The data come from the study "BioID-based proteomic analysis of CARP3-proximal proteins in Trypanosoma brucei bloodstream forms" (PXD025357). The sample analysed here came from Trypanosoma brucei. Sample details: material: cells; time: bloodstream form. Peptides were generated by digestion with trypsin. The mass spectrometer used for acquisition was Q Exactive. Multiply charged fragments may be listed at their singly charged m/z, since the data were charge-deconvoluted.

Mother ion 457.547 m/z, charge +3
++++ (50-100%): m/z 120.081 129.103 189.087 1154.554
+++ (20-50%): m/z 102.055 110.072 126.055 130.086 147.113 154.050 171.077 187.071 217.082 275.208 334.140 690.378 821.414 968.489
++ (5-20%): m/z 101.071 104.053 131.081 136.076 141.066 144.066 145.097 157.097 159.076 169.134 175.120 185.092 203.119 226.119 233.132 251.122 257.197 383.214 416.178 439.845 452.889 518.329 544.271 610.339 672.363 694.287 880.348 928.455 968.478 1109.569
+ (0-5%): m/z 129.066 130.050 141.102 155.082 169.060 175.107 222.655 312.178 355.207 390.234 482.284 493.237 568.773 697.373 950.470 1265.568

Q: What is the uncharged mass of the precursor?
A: First m/z − 1.00728, then × 3: 1369.619 Da.

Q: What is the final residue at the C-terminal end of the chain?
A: Residue: lysine (K).

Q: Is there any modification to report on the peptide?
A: No, there is none to report.

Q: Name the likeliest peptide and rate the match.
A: SEGEFMGDKDKK (99%)

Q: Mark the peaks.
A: imm E (102.06) | imm M (104.05) | imm F (120.08) | y_1-H2O (129.10) | y_1-NH3 (130.09) | y_1 (147.11) | internal-EG-CO (159.08) | internal-EG-H2O (169.06) | internal-EG (187.07) | a_2 (189.09) | b_2 (217.08) | y_2-H2O (257.20) | y_2 (275.21) | internal-GEF (334.14) | y_3 (390.23) | internal-GDKD (416.18) | y_4 (518.33) | y_10-H2O++ (568.77) | y_6-H2O (672.36) | y_6 (690.38) | y_7 (821.41) | y_8-H2O (950.47) | y_8 (968.49) | y_10 (1154.55)

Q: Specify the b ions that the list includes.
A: b2.